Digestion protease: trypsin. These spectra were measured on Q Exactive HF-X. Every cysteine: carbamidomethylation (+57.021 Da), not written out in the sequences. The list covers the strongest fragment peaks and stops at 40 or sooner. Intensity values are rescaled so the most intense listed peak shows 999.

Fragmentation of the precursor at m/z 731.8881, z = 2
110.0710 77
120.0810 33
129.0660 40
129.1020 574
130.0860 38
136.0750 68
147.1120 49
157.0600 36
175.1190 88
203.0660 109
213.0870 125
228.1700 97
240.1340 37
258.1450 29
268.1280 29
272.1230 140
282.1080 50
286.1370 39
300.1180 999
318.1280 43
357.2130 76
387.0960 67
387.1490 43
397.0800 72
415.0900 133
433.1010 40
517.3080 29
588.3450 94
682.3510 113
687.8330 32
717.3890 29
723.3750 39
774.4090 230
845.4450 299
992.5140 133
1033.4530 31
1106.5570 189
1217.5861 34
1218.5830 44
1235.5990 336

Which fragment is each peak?
120.0810 F immonium; 175.1190 y1; 228.1700 b2; 357.2130 b3; 517.3080 y4; 588.3450 y5; 682.3510 y12^2; 717.3890 y6; 723.3750 parent-NH3^2; 774.4090 y7; 845.4450 y8; 992.5140 y9; 1106.5570 y10; 1217.5861 y11-H2O; 1218.5830 y11-NH3; 1235.5990 y11

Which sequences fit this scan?
1. VKENFAGEATLQR (prob. 0.99)